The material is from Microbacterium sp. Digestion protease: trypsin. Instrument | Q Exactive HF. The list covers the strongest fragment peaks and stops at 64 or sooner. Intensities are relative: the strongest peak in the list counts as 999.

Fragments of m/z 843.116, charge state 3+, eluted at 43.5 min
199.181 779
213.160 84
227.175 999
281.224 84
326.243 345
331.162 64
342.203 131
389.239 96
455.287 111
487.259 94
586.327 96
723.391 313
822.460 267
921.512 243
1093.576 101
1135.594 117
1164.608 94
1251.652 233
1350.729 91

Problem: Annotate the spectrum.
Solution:
mz,ion
199.181,a2
213.160,int LV
227.175,b2
326.243,b3
331.162,y4
487.259,y5
586.327,y6
723.391,y7
822.460,y8
921.512,y9
1093.576,y11
1164.608,y12
1251.652,y13
1350.729,y14

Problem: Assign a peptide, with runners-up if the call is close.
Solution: LLVVSDGREHAVSAGDVVHVRPAGS
Conf.: 0.99